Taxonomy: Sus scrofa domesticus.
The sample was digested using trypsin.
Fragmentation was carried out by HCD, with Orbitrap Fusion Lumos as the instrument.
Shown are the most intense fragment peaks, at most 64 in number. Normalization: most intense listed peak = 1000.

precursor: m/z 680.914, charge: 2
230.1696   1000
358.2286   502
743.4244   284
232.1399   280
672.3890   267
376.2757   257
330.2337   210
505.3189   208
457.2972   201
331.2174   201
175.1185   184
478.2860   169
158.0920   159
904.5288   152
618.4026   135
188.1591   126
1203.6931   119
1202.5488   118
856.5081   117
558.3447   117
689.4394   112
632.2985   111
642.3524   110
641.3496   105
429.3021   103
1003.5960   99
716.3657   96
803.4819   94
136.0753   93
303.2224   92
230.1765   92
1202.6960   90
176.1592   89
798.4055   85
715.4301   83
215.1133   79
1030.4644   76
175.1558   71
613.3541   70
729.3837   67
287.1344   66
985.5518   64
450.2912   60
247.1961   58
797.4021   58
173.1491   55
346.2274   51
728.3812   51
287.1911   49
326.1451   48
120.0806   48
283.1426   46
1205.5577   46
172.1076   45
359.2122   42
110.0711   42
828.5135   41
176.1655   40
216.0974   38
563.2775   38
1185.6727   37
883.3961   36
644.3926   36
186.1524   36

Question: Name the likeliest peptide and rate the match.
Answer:
  [+229.1629]-QVTNAIEK[+229.1629] (prob. 99%)

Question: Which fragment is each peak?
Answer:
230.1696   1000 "cleaved tag"
358.2286   502 "b1"
743.4244   284 "b5"
232.1399   280 "?"
672.3890   267 "b4"
376.2757   257 "y1"
330.2337   210 "a1"
505.3189   208 "y2"
457.2972   201 "b2"
331.2174   201 "?"
175.1185   184 "?"
478.2860   169 "?"
158.0920   159 "?"
904.5288   152 "y6"
618.4026   135 "y3"
188.1591   126 "?"
1203.6931   119 "?"
1202.5488   118 "?"
856.5081   117 "b6"
558.3447   117 "b3"
689.4394   112 "y4"
632.2985   111 "?"
642.3524   110 "?"
641.3496   105 "?"
429.3021   103 "a2"
1003.5960   99 "y7"
716.3657   96 "?"
803.4819   94 "y5"
136.0753   93 "?"
303.2224   92 "?"
230.1765   92 "?"
1202.6960   90 "?"
176.1592   89 "?"
798.4055   85 "?"
715.4301   83 "a5"
215.1133   79 "?"
1030.4644   76 "?"
175.1558   71 "?"
613.3541   70 "?"
729.3837   67 "?"
287.1344   66 "internal-TNA"
985.5518   64 "b7"
450.2912   60 "?"
247.1961   58 "?"
797.4021   58 "?"
173.1491   55 "?"
346.2274   51 "?"
728.3812   51 "?"
287.1911   49 "?"
326.1451   48 "?"
120.0806   48 "?"
283.1426   46 "?"
1205.5577   46 "?"
172.1076   45 "?"
359.2122   42 "?"
110.0711   42 "?"
828.5135   41 "a6"
176.1655   40 "?"
216.0974   38 "?"
563.2775   38 "?"
1185.6727   37 "?"
883.3961   36 "?"
644.3926   36 "a4"
186.1524   36 "?"